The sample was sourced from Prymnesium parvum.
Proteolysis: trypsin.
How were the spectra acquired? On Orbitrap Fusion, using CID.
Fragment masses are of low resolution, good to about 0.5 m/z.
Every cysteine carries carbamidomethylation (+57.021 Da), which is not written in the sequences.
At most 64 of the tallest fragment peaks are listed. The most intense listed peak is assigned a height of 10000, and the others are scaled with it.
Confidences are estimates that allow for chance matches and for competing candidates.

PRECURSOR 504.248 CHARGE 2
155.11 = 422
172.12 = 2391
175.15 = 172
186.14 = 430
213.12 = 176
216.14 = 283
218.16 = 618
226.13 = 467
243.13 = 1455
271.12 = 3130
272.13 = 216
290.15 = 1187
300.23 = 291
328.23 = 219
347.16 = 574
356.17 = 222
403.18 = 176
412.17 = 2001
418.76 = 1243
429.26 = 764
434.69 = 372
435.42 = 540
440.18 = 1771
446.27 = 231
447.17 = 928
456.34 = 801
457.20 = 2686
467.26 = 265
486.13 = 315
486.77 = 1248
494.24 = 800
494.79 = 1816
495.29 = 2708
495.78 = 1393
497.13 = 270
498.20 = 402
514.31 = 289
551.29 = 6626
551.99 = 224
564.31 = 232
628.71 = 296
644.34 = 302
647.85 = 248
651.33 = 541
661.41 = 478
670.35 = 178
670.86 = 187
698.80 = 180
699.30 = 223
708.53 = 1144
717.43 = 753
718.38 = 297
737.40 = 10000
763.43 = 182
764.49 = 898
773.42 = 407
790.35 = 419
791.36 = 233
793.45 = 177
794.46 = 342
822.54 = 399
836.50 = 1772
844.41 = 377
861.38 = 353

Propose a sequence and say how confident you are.
GNVWGFEAK
Match probability: 99%

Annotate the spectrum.
- 155.11: b2-NH3
- 172.12: b2
- 218.16: y2
- 243.13: a3
- 271.12: b3
- 347.16: y3
- 418.76: y7(2+)
- 429.26: a4
- 440.18: b4-NH3
- 457.20: b4
- 494.24: y4
- 495.29: p-H2O(2+)
- 497.13: b5-NH3
- 514.31: b5
- 551.29: y5
- 644.34: b6-NH3
- 661.41: b6
- 737.40: y6
- 773.42: b7-NH3
- 790.35: b7
- 791.36: b7 M+1
- 836.50: y7
- 844.41: b8-NH3
- 861.38: b8

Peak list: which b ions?
b2, b3, b4, b5, b6, b7 and b8.

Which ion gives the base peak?
Peak at m/z 737.40, assigned y6: the last 6 residues (WGFEAK), charge 1+.

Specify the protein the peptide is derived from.
Uncharacterized protein (AB1Y20_022078, A0AB34JF42), residues 36 to 44.

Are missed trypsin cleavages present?
No missed sites.